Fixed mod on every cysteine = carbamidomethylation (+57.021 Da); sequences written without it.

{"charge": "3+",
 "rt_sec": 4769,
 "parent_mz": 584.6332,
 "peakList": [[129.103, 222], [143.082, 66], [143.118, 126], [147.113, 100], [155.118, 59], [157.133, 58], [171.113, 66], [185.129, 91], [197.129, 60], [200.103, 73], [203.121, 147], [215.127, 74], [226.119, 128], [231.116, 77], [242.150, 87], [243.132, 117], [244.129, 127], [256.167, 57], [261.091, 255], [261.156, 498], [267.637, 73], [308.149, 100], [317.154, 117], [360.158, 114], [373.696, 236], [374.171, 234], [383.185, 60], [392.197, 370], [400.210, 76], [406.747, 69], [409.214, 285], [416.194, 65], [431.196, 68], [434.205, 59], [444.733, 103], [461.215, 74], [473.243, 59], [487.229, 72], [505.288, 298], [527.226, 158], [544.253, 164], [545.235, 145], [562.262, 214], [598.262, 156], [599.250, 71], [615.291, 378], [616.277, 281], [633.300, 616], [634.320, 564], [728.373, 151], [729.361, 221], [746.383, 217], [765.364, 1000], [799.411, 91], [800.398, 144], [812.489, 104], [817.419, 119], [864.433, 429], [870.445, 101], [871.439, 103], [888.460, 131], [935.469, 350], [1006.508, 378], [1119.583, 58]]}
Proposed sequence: QAFNTAIAAVMELMNK 0.99
Modified residues: none
Calculated mass: 1750.8746 Da
Mass error: +1.8 ppm
Explained intensity: 80%
Bonds covered: 12 of 15
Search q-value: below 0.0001
Protein match: Leucine--tRNA ligase (leuS, Q7N755)
Location: 720-735
Taxon: Photorhabdus laumondii
Order not fixed by the main ion series: Q1-A2, F3-N4, E12-L13
What each peak is: y6 at 765.364, b6 at 633.300, y5 at 634.320, y2 at 261.156, y7 at 864.433, y9 at 1006.508, b6-H2O at 615.291, y3 at 392.197, y8 at 935.469, b6-NH3 at 616.277, internal-ME at 261.091, internal-MEL at 374.171, y1-H2O at 129.103, b7-NH3 at 729.361, b7 at 746.383, b5 at 562.262, b5-H2O at 544.253, b7-H2O at 728.373, internal-VM-CO at 203.121, b5-NH3 at 545.235, b8-NH3 at 800.398, b9 at 888.460, y2-NH3 at 244.129, internal-AV-CO at 143.118, b8 at 817.419, internal-EL at 243.132, internal-VME at 360.158, b9-NH3 at 871.439, b9-H2O at 870.445, y1 at 147.113, internal-AI at 185.129, b8-H2O at 799.411, internal-AAV at 242.150, internal-VM at 231.116, b4 at 461.215, b2 at 200.103, internal-AVME at 431.196, internal-AV at 171.113, internal-AA at 143.082, y6++ at 383.185, internal-VMEL at 473.243, internal-AFNT at 434.205, internal-AI-CO at 157.133, y10 at 1119.583, internal-AIA at 256.167

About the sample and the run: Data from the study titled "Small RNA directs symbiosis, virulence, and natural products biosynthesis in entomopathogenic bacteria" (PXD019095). The specimen is from Photorhabdus laumondii. Digestion: trypsin. The instrument was Q Exactive.